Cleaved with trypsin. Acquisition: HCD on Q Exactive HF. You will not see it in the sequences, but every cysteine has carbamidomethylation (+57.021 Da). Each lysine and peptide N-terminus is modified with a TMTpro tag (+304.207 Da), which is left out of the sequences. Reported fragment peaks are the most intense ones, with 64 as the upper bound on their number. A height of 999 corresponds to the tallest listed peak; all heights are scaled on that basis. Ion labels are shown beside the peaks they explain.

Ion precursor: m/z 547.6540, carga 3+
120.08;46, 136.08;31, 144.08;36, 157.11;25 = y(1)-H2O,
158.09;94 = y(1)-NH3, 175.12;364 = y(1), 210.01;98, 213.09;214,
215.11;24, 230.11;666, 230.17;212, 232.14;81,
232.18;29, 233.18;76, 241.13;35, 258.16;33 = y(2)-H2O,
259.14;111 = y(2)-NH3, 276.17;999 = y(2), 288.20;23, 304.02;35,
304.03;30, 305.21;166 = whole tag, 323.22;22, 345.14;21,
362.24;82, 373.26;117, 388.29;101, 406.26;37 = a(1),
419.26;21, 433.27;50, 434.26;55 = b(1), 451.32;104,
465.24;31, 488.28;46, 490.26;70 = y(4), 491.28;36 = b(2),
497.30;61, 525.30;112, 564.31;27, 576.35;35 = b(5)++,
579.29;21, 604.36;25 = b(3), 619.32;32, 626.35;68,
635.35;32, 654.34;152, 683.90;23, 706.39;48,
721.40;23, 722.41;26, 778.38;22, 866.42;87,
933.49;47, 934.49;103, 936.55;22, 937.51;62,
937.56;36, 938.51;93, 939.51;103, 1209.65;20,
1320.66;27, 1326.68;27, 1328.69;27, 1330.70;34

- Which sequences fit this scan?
  EGLKDVDTR
Match confidence: almost certain

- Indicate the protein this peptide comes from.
  Iron-sulfur clusters transporter ABCB7, mitochondrial (Abcb7, Q704E8), residues 110 to 118.

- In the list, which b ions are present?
  b1, b2, b3 and b5.

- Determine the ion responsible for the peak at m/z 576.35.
  Peak m/z 576.35 -> b(5)++: the first 5 residues (EGLKD), charge 2+.

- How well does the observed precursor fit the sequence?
  m/z calculated: 547.6536. Resulting error: +0.7 ppm.